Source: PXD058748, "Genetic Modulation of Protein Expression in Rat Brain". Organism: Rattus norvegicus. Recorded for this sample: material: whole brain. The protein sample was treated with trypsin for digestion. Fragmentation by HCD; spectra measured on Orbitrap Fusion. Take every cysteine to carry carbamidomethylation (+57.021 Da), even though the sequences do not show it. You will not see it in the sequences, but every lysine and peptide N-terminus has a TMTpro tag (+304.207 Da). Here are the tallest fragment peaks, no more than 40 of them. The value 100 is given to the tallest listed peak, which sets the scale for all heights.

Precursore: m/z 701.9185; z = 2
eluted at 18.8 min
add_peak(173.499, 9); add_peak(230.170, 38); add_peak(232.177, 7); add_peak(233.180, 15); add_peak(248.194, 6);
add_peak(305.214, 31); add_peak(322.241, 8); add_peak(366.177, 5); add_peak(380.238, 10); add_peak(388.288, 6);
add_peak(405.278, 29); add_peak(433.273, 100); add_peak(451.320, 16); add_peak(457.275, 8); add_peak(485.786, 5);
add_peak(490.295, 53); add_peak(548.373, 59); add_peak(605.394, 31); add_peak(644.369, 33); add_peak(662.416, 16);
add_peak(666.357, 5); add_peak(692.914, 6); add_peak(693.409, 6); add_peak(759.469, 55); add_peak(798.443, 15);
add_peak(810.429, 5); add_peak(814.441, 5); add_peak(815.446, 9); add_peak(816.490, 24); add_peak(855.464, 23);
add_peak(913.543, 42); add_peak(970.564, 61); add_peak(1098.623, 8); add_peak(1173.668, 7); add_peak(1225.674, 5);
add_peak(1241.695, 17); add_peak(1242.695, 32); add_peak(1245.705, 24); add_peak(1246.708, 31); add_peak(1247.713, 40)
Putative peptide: QGPGPGGPK
Conf.: 0.99
Modified residues: only the fixed ones
Chemical formula: C50[13C]14H105N13[15N]4O17
Bonds covered: 8 of 8
Organism: Rattus norvegicus
Neutral mass: 1401.822 Da
Stretches of unproven order: none
Matched peaks: intact tag at 305.214 | internal-PGPGG at 366.177 | y5++ at 380.238 | a1 at 405.278 | b1 at 433.273 | y1 at 451.320 | y7++ at 457.275 | y8++ at 485.786 | b2 at 490.295 | y2 at 548.373 | y3 at 605.394 | b4 at 644.369 | y4 at 662.416 | precursor-H2O++ at 692.914 | precursor-NH3++ at 693.409 | y5 at 759.469 | b6 at 798.443 | y6 at 816.490 | b7 at 855.464 | y7 at 913.543 | y8 at 970.564